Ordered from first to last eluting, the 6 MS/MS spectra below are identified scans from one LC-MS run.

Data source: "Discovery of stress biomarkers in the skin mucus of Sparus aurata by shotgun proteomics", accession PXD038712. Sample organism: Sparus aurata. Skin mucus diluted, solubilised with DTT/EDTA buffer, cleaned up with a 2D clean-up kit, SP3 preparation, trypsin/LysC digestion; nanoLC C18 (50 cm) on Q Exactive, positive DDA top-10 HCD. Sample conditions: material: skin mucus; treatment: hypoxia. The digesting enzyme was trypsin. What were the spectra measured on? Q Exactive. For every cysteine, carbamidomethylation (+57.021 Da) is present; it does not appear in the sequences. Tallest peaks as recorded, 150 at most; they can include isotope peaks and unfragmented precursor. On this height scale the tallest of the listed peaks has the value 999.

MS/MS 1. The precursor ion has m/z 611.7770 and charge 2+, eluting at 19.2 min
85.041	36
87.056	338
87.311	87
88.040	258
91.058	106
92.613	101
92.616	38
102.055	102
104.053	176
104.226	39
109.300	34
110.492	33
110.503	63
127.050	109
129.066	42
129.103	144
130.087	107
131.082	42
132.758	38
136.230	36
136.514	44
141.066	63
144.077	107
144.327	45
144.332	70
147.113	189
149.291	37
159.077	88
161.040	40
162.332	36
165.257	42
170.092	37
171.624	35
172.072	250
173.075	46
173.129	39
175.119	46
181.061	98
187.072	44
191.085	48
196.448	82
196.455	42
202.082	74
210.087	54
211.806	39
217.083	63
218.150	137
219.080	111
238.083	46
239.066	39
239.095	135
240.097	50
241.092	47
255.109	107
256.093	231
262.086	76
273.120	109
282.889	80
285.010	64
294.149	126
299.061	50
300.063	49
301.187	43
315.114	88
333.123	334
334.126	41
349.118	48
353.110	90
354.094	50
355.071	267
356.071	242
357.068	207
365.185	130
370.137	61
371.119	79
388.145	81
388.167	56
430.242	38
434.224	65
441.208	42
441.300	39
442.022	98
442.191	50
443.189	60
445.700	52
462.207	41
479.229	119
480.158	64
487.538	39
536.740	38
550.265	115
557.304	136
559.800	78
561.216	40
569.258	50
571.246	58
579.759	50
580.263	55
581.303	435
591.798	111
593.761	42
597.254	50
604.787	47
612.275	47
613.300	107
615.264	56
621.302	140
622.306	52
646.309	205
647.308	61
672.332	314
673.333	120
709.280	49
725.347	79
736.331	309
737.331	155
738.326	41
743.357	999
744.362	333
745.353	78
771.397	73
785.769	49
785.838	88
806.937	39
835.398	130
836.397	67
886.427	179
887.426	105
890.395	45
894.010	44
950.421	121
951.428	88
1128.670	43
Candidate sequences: {"NGTDVDAANAM[Oxidation]K": "90%"}
Bond coverage: 10 of 11; Precursor neutral mass: 1221.539 Da; Order taken from the database: N1-G2
Ion assignments: 87.056 a1, 333.123 int. NAM[Oxidation], 672.332 y7-CH4SO, 736.331 y7, 88.040 Imm-D, 172.072 b2, 256.093 b3-NH3, 147.113 y1, 886.427 y9-CH4SO, 104.053 Imm-M, 737.331 y7 13C, 129.103 y1-H2O, 621.302 y6, 557.304 y6-CH4SO, 835.398 y8, 365.185 y3, 294.149 y2, 950.421 y9, 673.333 y7-CH4SO 13C, 479.229 y4, 550.265 y5, 273.120 b3, 255.109 b3-H2O, 130.087 y1-NH3, 144.077 a2, 887.426 y9-CH4SO 13C, 951.428 y9 13C, 388.145 b4, 371.119 b4-NH3, 771.397 y8-CH4SO, 836.397 y8 13C, 370.137 b4-H2O, 622.306 y6 13C, 173.075 b2 13C, 301.187 y3-CH4SO, 334.126 int. NAM[Oxidation] 13C, 462.207 y4-NH3

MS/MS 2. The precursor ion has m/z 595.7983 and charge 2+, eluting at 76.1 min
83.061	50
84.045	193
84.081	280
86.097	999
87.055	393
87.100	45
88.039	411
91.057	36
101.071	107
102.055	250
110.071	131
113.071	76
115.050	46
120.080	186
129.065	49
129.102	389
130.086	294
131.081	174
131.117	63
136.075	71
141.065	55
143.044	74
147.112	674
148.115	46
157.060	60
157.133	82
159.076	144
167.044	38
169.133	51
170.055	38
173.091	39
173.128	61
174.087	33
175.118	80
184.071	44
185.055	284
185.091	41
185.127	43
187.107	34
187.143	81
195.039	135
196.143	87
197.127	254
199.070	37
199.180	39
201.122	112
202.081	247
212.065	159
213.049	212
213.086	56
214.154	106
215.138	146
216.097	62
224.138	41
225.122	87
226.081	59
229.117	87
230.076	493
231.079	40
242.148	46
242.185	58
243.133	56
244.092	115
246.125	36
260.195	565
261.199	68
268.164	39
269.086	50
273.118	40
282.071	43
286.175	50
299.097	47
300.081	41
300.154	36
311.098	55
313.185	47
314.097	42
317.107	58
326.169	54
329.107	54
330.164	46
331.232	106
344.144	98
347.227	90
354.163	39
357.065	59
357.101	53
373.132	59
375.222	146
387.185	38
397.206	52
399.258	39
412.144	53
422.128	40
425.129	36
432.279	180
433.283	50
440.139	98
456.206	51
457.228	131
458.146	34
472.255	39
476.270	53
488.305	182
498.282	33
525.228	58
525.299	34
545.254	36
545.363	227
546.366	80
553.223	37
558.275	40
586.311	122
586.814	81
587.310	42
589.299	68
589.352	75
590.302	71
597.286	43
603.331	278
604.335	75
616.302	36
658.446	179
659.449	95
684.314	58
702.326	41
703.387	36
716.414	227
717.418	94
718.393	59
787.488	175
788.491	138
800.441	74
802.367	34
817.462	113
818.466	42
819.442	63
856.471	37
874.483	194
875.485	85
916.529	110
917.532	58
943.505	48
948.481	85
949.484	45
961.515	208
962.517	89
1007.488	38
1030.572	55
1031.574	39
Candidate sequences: {"DNSGTIDLDIK": "99%"}
Bond coverage: 9 of 10; Organism: Sparus aurata; Precursor neutral mass: 1189.582 Da; Order taken from the database: D1-N2
Ion assignments: 86.097 Imm-L/I, 147.112 y1, 260.195 y2, 230.076 b2, 88.039 a1, 87.055 Imm-N, 129.102 y1-H2O, 130.086 y1-NH3, 84.081 Imm-K-NH3, 603.331 y5, 197.127 int. TI-H2O, 202.081 a2, 716.414 y6, 213.049 b2-NH3, 961.515 y9, 874.483 y8, 488.305 y4, 212.065 b2-H2O, 375.222 y3, 215.138 int. TI, 457.228 int. IDLD, 586.311 y5-NH3, 817.462 y7, 201.122 int. ID-CO, 344.144 int. DLD, 717.418 y6 13C, 962.517 y9 13C, 229.117 int. ID, 875.485 y8 13C, 187.143 int. TI-CO, 604.335 y5 13C, 800.441 y7-NH3, 261.199 y2 13C, 242.185 y2-H2O, 317.107 b3, 357.101 b4-NH3, 943.505 y9-H2O, 299.097 b3-H2O, 330.164 int. TID, 148.115 y1 13C, 87.100 Imm-L/I 13C, 818.466 y7 13C, 587.310 y5-NH3 13C, 300.081 b3-NH3, 231.079 b2 13C, 472.255 y9-H2O²⁺, 387.185 int. GTID, 856.471 y8-H2O, 458.146 b5-NH3
Likely co-fragmented peptide: ASNEEILTALK/2 at m/z 594.83, with 159.076 b2, 273.118 b3, 331.232 y3, 432.279 y4, 545.363 y5, 658.446 y6, 787.488 y7, 916.529 y8, 1030.572 y9

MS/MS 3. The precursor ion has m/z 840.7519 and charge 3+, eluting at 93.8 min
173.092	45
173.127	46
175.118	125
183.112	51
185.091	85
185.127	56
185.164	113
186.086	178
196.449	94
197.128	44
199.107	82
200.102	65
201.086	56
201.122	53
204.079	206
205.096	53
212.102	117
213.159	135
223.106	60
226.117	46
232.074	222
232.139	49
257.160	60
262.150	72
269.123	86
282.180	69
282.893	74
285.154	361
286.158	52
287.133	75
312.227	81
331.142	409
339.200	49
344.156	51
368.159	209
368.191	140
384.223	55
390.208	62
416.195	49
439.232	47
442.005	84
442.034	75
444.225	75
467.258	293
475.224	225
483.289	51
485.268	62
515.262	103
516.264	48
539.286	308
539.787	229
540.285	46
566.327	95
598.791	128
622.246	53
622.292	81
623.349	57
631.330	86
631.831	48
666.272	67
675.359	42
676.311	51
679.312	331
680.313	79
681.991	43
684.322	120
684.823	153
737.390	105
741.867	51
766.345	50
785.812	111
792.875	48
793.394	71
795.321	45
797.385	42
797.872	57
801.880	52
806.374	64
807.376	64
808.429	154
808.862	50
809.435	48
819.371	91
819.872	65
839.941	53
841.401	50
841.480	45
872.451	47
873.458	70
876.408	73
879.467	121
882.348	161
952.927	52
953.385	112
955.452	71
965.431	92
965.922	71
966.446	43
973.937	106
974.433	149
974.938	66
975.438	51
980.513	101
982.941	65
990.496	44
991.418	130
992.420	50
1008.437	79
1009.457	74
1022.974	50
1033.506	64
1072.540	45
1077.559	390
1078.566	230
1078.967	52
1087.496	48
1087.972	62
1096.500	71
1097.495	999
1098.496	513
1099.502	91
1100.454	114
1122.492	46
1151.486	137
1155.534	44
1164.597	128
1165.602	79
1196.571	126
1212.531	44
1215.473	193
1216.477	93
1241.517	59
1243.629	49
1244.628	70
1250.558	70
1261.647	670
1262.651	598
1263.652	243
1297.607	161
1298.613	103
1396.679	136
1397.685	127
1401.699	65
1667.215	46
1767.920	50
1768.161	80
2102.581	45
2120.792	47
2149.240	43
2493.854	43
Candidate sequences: {"CAVLAAQTTGQGTPSPTAANTFISR": "99%"}
Bond coverage: 14 of 24; Organism: Sparus aurata; Precursor neutral mass: 2519.234 Da; Order taken from the database: C1-A2, A6-T13, T21-I23
Ion assignments: 1261.647 y12, 1262.651 y12 13C, 331.142 b3, 1077.559 y10, 539.286 y10²⁺, 1263.652 y12 13C2, 1078.566 y10 13C, 539.787 y10²⁺ 13C, 232.074 b2, 204.079 a2, 808.429 y7, 1164.597 y11, 175.118 y1, 879.467 y8, 737.390 y6, 515.262 b5, 980.513 y9, 269.123 int. TGQ-H2O, 631.330 y12²⁺, 1165.602 y11 13C, 444.225 b4, 287.133 int. TGQ, 262.150 y2, 1244.628 y12-NH3, 1401.699 y14-H2O, 623.349 y5, 384.223 int. LAAQ, 344.156 int. TGQG, 1243.629 y12-H2O, 809.435 y7 13C, 631.831 y12²⁺ 13C, 516.264 b5 13C, 540.285 y10²⁺ 13C2

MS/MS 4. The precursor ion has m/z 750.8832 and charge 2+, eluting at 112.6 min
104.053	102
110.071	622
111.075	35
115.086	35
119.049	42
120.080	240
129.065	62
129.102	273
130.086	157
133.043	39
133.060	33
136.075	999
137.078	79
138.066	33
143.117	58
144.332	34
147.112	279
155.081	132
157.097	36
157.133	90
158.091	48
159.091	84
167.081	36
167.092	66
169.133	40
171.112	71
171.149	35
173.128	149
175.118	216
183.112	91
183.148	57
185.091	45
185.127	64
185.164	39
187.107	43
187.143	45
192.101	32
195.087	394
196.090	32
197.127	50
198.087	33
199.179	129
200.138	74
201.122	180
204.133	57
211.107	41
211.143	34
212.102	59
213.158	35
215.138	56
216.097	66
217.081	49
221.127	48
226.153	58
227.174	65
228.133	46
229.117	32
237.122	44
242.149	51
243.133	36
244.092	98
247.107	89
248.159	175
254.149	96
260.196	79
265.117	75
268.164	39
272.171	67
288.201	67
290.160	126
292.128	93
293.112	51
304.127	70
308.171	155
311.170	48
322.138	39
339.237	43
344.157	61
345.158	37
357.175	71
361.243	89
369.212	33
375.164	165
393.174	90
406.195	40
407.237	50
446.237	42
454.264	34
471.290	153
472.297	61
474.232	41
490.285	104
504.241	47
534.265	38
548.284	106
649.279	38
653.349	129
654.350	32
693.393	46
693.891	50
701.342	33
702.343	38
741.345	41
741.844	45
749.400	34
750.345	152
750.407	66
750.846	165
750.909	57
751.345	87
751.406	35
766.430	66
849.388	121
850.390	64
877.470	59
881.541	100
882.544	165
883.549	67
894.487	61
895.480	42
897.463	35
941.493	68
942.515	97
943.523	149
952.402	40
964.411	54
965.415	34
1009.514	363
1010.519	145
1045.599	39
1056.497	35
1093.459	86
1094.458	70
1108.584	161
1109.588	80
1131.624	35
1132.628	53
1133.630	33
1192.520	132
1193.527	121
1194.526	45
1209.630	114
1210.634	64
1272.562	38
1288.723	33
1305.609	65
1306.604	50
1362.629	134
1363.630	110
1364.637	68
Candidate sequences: {"AGYTVDQLYELTK": "99%"}
Bond coverage: 11 of 12; Organism: Sparus aurata; Precursor neutral mass: 1499.752 Da; Order taken from the database: A1-G2
Ion assignments: 136.075 Imm-Y, 1009.514 y8, 147.112 y1, 129.102 y1-H2O, 248.159 y2, 375.164 b4-H2O, 1108.584 y9, 130.086 y1-NH3, 1010.519 y8 13C, 653.349 y5, 1209.630 y10, 490.285 y4, 292.128 b3, 393.174 b4, 361.243 y3, 1109.588 y9 13C, 137.078 Imm-Y 13C, 357.175 int. DQL, 304.127 int. GYT-H2O, 766.430 y6, 1210.634 y10 13C, 129.065 b2, 894.487 y7, 877.470 y7-NH3, 474.232 b5-H2O, 406.195 int. LYE, 322.138 int. GYT, 654.350 y5 13C
Likely co-fragmented peptide: IPGVSYPVLTPNLK/2 at m/z 749.44, with 211.143 b2, 260.196 y2, 268.164 b3, 454.264 b5, 471.290 y4, 881.541 y8

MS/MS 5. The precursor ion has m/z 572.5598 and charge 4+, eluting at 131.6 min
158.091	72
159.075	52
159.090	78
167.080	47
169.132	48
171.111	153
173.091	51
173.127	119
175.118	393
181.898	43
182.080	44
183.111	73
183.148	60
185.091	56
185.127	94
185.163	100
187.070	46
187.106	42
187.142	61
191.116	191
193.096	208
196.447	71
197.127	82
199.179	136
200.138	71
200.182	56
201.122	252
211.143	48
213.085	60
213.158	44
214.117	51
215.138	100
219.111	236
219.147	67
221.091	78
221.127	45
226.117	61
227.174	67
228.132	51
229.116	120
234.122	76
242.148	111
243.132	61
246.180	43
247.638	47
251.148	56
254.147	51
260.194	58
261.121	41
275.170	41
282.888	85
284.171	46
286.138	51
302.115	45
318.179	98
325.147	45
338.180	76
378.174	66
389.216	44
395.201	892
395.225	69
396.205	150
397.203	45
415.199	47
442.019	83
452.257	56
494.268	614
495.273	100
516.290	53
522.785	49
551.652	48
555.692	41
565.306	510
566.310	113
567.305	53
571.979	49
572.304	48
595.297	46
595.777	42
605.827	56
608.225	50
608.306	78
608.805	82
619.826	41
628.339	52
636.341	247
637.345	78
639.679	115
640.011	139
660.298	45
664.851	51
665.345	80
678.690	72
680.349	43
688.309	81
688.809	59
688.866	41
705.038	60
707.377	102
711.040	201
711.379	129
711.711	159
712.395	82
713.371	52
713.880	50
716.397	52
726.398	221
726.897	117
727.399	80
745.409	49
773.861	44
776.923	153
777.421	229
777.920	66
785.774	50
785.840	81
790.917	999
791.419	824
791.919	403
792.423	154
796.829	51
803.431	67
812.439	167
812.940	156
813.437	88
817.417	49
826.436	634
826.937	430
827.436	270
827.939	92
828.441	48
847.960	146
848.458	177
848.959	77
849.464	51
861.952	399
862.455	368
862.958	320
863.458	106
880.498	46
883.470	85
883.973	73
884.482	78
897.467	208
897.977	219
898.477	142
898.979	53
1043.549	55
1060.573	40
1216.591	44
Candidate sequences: {"GVVDIGDRDRLLAAEAAAVGYR": "99%"}
Bond coverage: 10 of 21; Organism: Sparus aurata; Precursor neutral mass: 2286.210 Da; Order taken from the database: G1-V2, V3-D4, I5-A14
Ion assignments: 790.917 b15²⁺, 395.201 y3, 791.419 b15²⁺ 13C, 826.436 b16²⁺, 494.268 y4, 565.306 y5, 826.937 b16²⁺ 13C, 791.919 b15²⁺ 13C2, 861.952 b17²⁺, 175.118 y1, 862.455 b17²⁺ 13C, 862.958 b17²⁺ 13C2, 827.436 b16²⁺ 13C2, 201.122 int. DI-CO, 636.341 y6, 726.398 b14²⁺, 897.977 b18²⁺ 13C, 193.096 int. GY-CO, 897.467 b18²⁺, 711.040 y20³⁺, 711.711 y20³⁺ 13C2, 792.423 b15²⁺ 13C3, 171.111 int. IG, 396.205 y3 13C, 898.477 b18²⁺ 13C2, 640.011 y18³⁺ 13C, 199.179 int. LL-CO, 711.379 y20³⁺ 13C, 229.116 int. DI, 726.897 b14²⁺ 13C, 639.679 y18³⁺, 566.310 y5 13C, 242.148 int. AAV, 863.458 b17²⁺ 13C3, 707.377 y7, 495.273 y4 13C, 185.127 int. LA, 827.939 b16²⁺ 13C3, 727.399 b14²⁺ 13C2, 637.345 y6 13C, 221.091 int. GY, 338.180 y2, 158.091 y1-NH3, 227.174 int. LL, 378.174 y3-NH3, 705.038 b21³⁺, 898.979 b18²⁺ 13C3, 214.117 int. AAA, 286.138 int. DIG, 228.132 int. AVG, 247.638 y4²⁺

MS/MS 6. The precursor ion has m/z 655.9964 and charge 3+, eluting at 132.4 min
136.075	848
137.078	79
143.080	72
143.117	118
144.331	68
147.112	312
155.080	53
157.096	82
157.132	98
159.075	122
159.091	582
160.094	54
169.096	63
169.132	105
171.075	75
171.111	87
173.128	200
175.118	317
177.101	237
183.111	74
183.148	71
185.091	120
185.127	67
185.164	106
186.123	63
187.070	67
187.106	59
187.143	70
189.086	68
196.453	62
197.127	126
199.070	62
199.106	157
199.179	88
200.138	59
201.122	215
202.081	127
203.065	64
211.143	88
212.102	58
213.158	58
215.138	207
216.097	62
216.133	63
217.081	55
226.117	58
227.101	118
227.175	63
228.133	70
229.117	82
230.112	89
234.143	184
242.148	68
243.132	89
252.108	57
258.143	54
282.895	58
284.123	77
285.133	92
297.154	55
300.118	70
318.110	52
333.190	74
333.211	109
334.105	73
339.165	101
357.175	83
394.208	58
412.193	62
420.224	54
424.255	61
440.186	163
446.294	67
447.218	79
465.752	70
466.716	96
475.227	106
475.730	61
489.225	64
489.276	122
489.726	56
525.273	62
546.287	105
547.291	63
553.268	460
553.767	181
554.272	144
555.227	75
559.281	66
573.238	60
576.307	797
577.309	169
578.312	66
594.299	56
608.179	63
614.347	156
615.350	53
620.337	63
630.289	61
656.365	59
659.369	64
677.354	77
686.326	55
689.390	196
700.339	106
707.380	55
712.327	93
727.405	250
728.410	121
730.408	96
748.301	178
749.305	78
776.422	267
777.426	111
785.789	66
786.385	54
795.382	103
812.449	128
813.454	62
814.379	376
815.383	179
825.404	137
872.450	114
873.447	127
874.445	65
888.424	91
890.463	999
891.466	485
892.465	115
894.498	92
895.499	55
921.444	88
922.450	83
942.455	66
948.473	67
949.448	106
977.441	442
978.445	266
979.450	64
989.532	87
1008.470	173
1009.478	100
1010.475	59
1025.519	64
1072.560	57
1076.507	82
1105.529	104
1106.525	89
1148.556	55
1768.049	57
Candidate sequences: {"STNHIFNYVNSISNSLR": "99%"}
Bond coverage: 12 of 16; Organism: Sparus aurata; Precursor neutral mass: 1964.967 Da; Order taken from the database: S1-T2, N3-H4, N14-L16
Ion assignments: 890.463 y8, 136.075 Imm-Y, 576.307 y5, 891.466 y8 13C, 553.268 b5, 977.441 b8, 814.379 b7, 175.118 y1, 776.422 y7, 978.445 b8 13C, 201.122 int. SI, 173.128 int. SI-CO, 689.390 y6, 815.383 b7 13C, 577.309 y5 13C, 440.186 b4, 554.272 b5 13C, 873.447 y8-H2O 13C, 202.081 int. NS, 489.276 y4, 892.465 y8 13C2, 872.450 y8-H2O, 777.426 y7 13C, 949.448 a8, 700.339 b6, 989.532 y9, 1076.507 b9, 137.078 Imm-Y 13C, 171.075 b2-H2O, 183.111 int. SI-H2O, 189.086 b2, 559.281 y5-NH3, 578.312 y5 13C2, 874.445 y8-H2O 13C2, 489.225 b8²⁺, 979.450 b8 13C2, 412.193 a4, 525.273 a5, 216.097 int. TN, 630.289 b11-H2O²⁺, 252.108 int. NH, 489.726 b8²⁺ 13C, 786.385 a7